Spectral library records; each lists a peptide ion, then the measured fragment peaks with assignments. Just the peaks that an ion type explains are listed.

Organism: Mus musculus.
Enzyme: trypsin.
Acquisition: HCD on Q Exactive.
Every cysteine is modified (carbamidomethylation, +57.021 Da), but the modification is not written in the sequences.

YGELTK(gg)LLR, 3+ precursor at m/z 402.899
84.045 29 imm. E-H2O
86.097 539 imm. L/I
102.055 28 imm. E
136.075 999 imm. Y
159.076 66 GE-CO internal
175.118 286 y1
187.071 136 GE internal
193.097 27 a2
197.128 19 LT-H2O internal
215.138 70 LT internal
221.091 113 b2
243.134 16 EL internal
288.202 271 y2
322.214 20 y4++
350.133 113 b3
372.739 54 y5++
401.285 327 y3
429.282 30 y6++
463.220 21 b4
484.795 28 y7-H2O++
493.802 56 y7++
643.427 98 y4
744.470 113 y5
857.546 22 y6
Match confidence: confident, 99%

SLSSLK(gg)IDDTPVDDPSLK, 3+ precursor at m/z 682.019
147.113 34 y1
169.133 90 PV-CO internal
173.128 999 a2
197.128 35 PV internal
201.123 282 b2
260.197 36 y2
270.144 80 b3-H2O
288.155 38 b3
298.175 23 TPV internal
312.154 34 PVD internal
356.228 99 LK(gg) internal
427.181 137 PVDD internal
435.731 308 y8++
443.260 35 SLK(gg) internal
444.281 723 y4
471.259 41 K(gg)ID internal
530.291 106 SSLK(gg) internal
559.310 98 y5
674.335 199 y6
730.412 23 b6
773.402 157 y7
778.896 39 y13++
870.454 620 y8
922.469 33 y16++
971.502 80 y9
1086.529 37 y10
1201.547 195 y11
1314.640 118 y12
Match confidence: confident, 99%